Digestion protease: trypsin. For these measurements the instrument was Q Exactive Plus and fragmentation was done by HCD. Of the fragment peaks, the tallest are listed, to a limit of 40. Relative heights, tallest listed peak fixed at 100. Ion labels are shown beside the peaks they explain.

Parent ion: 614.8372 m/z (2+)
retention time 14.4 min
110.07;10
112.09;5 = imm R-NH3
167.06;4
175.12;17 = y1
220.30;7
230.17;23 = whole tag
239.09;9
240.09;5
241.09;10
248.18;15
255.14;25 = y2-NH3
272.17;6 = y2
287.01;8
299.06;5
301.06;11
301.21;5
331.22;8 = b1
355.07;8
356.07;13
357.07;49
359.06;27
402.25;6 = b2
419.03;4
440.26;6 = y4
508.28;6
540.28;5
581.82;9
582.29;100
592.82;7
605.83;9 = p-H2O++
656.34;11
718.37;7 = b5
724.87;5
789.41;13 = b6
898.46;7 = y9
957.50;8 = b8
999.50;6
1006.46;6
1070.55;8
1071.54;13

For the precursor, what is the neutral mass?
That works out to 1227.660 Da: (m/z − 1.00728) × 2.

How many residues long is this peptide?
10 residues.

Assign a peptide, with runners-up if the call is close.
* [TMT6plex]-TAMGQAPAPR - 0.99

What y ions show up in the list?
y1, y2, y4 and y9.

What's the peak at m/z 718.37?
Peak m/z 718.37 -> b5: the first 5 residues (TAMGQ), charge 1+.

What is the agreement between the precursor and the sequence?
The error is +0.1 ppm, given a calculated m/z of 614.8371.